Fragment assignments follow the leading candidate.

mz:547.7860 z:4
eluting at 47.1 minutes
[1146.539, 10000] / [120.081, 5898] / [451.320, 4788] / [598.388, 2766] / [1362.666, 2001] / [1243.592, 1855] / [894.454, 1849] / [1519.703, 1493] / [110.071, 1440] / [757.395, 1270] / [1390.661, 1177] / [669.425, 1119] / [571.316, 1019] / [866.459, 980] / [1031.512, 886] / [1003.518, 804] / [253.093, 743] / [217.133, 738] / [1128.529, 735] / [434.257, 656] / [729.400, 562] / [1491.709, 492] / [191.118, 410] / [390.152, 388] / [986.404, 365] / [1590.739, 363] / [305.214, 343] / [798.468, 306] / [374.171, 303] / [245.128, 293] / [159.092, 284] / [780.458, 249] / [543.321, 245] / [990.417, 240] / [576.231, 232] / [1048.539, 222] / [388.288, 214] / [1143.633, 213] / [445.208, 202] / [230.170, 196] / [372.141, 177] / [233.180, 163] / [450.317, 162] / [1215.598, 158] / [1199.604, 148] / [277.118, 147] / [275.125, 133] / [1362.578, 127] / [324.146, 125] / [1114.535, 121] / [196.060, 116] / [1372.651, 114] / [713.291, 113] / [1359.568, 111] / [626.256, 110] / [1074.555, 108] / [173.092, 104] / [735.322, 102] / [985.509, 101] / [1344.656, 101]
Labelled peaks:
451.32	y1 +K[TMTpro]
598.39	y2 +F
669.43	y3 +A
798.47	y4 +E
434.26	b1 +[TMTpro]-E
571.32	b2 +H
757.40	b3 +W
894.45	b4 +H
1031.51	b5 +H
1146.54	b6 +D
1243.59	b7 +P
1390.66	b8 +F
1519.70	b9 +E
1590.74	b10 +A
780.46	y4-H2O
1128.53	b6-H2O
1372.65	b8-H2O
543.32	a2
729.40	a3
866.46	a4
1003.52	a5
1215.60	a7
1362.67	a8
1491.71	a9
217.13	internal PF-CO
245.13	internal PF
253.09	internal HD
275.13	internal HH
277.12	internal FE
324.15	internal HW
374.17	internal PFE
390.15	internal HHD
445.21	internal PFEA
576.23	internal WHHD
110.07	immonium H
120.08	immonium F
159.09	immonium W
305.21	whole tag
Putative IDs:
- [TMTpro]-EHWHHDPFEAFK[TMTpro]	confident
Modified residues: a TMTpro tag on the N-terminus and a TMTpro tag on K12
Calculated mass: 2187.1147 Da
Precursor error: +0.1 ppm
Explained intensity: 93%
Observed mass: 2187.115 Da

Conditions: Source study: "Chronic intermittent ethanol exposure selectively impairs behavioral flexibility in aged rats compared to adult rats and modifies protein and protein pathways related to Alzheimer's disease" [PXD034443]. Species: Rattus norvegicus. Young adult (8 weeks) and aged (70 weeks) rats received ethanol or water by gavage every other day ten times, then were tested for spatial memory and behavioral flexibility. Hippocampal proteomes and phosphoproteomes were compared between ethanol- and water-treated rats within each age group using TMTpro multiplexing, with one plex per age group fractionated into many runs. Experimental condition: material: hippocampus; time: aged (70 weeks old at start); tmt mix: ethanol gavage and water gavage rats; fraction: 2. Peptides were generated by digestion with trypsin. The instrument in this experiment was Q Exactive HF.